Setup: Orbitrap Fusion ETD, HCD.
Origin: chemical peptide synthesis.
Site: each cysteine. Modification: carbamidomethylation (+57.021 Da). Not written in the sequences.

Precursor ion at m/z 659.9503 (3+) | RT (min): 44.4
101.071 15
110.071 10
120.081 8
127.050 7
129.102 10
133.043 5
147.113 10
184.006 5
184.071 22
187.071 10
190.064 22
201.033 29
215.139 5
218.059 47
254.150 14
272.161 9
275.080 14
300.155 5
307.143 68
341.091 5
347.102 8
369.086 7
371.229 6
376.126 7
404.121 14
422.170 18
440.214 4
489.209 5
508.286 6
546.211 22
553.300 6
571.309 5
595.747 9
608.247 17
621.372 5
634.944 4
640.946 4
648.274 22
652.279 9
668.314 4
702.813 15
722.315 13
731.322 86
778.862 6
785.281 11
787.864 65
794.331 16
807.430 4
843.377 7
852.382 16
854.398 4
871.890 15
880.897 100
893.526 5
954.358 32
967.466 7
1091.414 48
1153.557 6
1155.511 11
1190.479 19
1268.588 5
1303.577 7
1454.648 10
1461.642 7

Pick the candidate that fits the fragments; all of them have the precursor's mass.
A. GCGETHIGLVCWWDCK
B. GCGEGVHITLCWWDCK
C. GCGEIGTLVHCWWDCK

Choice C (GCGEIGTLVHCWWDCK).

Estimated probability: 99%
What each peak is:
- 110.07: imm(H)
- 129.10: y1-H2O
- 133.04: imm(C(cam))
- 147.11: y1
- 187.07: internal-GE
- 190.06: a2
- 215.14: internal-TL
- 218.06: b2
- 254.15: internal-IGT-H2O
- 272.16: internal-IGT
- 275.08: b3
- 300.16: internal-GEI
- 307.14: y2
- 347.10: internal-CGE
- 371.23: internal-GTLV
- 376.13: a4
- 404.12: b4
- 422.17: y3
- 546.21: y7^2
- 595.75: y8^2
- 608.25: y4
- 640.95: y15^3
- 652.28: y9^2
- 702.81: y10^2
- 722.32: y11-H2O^2
- 731.32: y11^2
- 787.86: y12^2
- 794.33: y5
- 843.38: y13-H2O^2
- 852.38: y13^2
- 871.89: y14-H2O^2
- 880.90: y14^2
- 954.36: y6
- 1091.41: y7
- 1190.48: y8
- 1303.58: y9
- 1461.64: y11